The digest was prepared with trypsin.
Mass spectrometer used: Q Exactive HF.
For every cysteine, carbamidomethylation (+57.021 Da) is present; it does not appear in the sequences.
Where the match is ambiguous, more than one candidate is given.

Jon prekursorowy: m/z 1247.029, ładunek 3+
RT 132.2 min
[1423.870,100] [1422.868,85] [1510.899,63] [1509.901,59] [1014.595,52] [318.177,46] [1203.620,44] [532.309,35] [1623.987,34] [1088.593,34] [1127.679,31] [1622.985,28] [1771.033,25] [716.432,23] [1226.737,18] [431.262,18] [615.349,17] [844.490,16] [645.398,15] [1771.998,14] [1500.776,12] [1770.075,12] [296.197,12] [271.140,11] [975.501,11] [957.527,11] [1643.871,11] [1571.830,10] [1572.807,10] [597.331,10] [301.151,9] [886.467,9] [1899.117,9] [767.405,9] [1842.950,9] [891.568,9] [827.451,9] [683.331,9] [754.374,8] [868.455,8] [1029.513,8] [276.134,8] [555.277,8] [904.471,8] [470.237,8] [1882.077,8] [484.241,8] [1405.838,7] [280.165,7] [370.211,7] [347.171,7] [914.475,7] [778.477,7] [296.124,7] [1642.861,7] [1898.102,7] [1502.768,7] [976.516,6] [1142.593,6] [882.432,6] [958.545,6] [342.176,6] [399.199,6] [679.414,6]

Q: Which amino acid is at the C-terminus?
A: That is lysine (K).

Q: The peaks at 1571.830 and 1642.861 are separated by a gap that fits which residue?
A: The observed gap, 71.031, agrees with the residue mass of alanine (A), 71.037.

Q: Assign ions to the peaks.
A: y3 +NGK 318.177; y4 +I 431.262; y5 +T 532.309; y6 +L 645.398; y7 +A 716.432; y8 +Q 844.490; y10 +GL 1014.595; y11 +L 1127.679; y12 +V 1226.737; y14 +PV 1422.868; y15 +S 1509.901; y16 +L 1622.985; y18 +QF 1898.102; b6 615.349; b9 +STT 904.471; b10 +A 975.501; b11 +I 1088.593; b12 +D 1203.620; b15 +PTV 1500.776; b16 +A 1571.830; b17 +A 1642.861; y3-NH3 301.151; y14-NH3 1405.838; b6-H2O 597.331; b9-H2O 886.467; b21-H2O++ 976.516; internal-AAQ 271.140; internal-QF 276.134; internal-PVV 296.197; internal-AQF 347.171; internal-GLQA 370.211; y14 13C 1423.870; y15 13C 1510.899; y16 13C 1623.987; b17 13C 1643.871; y18 13C 1899.117

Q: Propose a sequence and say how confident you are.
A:
* SKAQTVSTTAIDPTVAAGAAQFLSPVVLGLQALTINGK | 0.99

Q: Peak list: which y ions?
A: y3, y4, y5, y6, y7, y8, y10, y11, y12, y14, y15, y16 and y18.